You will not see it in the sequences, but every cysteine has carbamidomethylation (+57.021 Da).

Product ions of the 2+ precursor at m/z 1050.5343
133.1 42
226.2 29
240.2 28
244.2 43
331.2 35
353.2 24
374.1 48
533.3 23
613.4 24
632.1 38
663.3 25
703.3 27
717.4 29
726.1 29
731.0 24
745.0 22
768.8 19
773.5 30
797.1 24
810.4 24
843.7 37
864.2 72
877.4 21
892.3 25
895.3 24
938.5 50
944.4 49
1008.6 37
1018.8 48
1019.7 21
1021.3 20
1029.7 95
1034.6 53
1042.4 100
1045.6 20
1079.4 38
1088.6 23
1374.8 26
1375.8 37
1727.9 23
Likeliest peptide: (carb)-GICPAALGTKDQQPAAFSPK, 35%
Measured neutral mass: 2099.054 Da
Fragment assignments:
133.1 42 ?
226.2 29 y2-18
240.2 28 ?
244.2 43 y2
331.2 35 y3
353.2 24 ?
374.1 48 b3
533.3 23 ?
613.4 24 b6
632.1 38 ?
663.3 25 ?
703.3 27 ?
717.4 29 y7
726.1 29 b7
731.0 24 ?
745.0 22 ?
768.8 19 ?
773.5 30 ?
797.1 24 ?
810.4 24 ?
843.7 37 ?
864.2 72 y17(2+)
877.4 21 ?
892.3 25 ?
895.3 24 ?
938.5 50 ?
944.4 49 y18(2+)
1008.6 37 ?
1018.8 48 ?
1019.7 21 ?
1021.3 20 ?
1029.7 95 ?
1034.6 53 ?
1042.4 100 p-17(2+)
1045.6 20 ?
1079.4 38 ?
1088.6 23 y10
1374.8 26 y13
1375.8 37 ?
1727.9 23 ?

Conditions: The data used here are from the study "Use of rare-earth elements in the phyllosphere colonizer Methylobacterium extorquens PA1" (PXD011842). Derived from Methylorubrum extorquens PA1. Recorded for this sample: strain: PA1; material: bacterial cells; setting: in planta (Arabidopsis thaliana phyllosphere). The enzyme used for digestion was trypsin. Fragmentation: HCD; instrument: Orbitrap Fusion. Fragments were measured at unit resolution, so match them within 0.5 m/z.